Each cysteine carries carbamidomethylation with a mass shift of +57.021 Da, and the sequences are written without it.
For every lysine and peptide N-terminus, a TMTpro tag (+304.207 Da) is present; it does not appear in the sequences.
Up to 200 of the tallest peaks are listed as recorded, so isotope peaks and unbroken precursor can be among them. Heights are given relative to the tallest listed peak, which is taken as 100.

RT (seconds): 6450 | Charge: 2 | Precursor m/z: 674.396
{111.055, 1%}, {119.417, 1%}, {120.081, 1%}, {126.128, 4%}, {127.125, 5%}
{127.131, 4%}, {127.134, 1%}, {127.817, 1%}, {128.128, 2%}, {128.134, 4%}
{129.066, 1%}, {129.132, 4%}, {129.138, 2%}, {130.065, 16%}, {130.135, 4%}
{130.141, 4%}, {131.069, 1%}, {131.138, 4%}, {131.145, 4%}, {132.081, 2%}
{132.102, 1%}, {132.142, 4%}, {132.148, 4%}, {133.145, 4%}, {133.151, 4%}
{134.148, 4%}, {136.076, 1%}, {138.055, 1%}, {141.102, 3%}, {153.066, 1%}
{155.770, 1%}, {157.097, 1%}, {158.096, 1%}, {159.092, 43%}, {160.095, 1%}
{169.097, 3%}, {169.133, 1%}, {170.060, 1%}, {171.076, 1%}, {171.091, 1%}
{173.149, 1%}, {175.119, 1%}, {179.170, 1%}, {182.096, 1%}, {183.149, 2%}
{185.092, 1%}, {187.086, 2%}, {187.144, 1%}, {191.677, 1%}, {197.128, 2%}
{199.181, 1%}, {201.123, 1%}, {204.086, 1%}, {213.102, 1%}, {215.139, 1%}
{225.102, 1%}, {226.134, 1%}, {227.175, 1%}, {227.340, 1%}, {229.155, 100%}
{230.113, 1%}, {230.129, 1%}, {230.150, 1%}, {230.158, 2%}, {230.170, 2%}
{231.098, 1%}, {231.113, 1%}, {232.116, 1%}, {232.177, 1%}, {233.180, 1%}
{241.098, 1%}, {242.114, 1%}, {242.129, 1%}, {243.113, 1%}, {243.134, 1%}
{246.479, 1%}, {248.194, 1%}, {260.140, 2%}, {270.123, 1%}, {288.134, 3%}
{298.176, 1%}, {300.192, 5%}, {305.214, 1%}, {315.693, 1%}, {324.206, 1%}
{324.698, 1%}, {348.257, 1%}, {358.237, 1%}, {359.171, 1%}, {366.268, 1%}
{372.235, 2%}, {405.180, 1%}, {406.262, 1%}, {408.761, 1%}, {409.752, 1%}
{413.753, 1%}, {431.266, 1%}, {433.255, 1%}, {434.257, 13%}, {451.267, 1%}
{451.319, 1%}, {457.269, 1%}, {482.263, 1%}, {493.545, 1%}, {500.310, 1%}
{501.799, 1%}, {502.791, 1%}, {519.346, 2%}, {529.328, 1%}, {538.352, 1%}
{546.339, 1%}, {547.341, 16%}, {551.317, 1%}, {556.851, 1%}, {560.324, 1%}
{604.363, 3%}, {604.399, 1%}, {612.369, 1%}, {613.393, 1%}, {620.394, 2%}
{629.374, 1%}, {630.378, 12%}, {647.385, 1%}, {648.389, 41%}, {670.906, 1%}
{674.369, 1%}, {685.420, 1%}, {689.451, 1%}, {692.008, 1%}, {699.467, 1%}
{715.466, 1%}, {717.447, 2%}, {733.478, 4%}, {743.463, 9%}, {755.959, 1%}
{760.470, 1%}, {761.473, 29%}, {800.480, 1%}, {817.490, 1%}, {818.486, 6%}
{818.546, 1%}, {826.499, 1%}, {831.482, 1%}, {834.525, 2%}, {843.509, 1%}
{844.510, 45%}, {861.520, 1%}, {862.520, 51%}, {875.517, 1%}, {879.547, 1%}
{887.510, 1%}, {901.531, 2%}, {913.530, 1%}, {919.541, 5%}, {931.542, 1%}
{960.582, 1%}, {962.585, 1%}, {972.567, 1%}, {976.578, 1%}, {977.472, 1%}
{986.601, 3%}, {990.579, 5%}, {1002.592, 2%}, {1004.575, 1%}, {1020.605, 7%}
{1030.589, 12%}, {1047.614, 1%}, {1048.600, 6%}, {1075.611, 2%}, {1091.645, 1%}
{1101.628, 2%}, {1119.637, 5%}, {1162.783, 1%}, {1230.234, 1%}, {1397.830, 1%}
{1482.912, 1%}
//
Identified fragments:
y2: 229.155
b5: 862.520
b5-H2O: 844.510
immonium W: 159.092
b3: 648.389
b4: 761.473
b2: 547.341
b1: 434.257
b3-H2O: 630.378
b6-H2O: 1030.589
b4-H2O: 743.463
a6: 1020.605
b6: 1048.600
y3: 300.192
b7: 1119.637
tag reporter: 127.125
tag reporter: 127.131
tag reporter: 130.141
a4: 733.478
tag reporter: 131.145
tag reporter: 134.148
tag reporter: 131.138
tag reporter: 133.145
tag reporter: 126.128
tag reporter: 128.134
tag reporter: 132.148
tag reporter: 132.142
tag reporter: 130.135
tag reporter: 129.132
tag reporter: 133.151
internal AP-CO: 141.102
internal AP: 169.097
internal TW: 288.134
a5: 834.525
tag reporter: 128.128
a3: 620.394
tag reporter: 129.138
internal TW-CO: 260.140
a2: 519.346
internal LT-H2O: 197.128
b7-H2O: 1101.628
cleaved tag: 305.214
a1: 406.262
internal LT-CO: 187.144
internal LT: 215.139
a7: 1091.645
immonium W M+1: 160.095
internal TW-H2O: 270.123
internal TWA: 359.171
b2-H2O: 529.328
tag reporter: 127.134
Leading candidate: ELTITWAPL, very high
Formula: C58[13C]7H103N11[15N]2O17 | Calculated mass: 1346.7770 Da | Bonds covered: 7 of 8 | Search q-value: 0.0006 | Protein match: Contactin-1 (Cntn1, Q63198) | Protein positions: 724-732 | Species: Rattus norvegicus

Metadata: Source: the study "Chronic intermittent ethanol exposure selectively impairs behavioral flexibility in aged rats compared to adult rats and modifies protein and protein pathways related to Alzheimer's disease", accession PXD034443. Organism: Rattus norvegicus. Experimental condition: material: hippocampus; time: young adult (8 weeks old at start); tmt mix: ethanol gavage and water gavage rats; fraction: 7. Digestion was done with trypsin. The spectra were recorded on Q Exactive HF.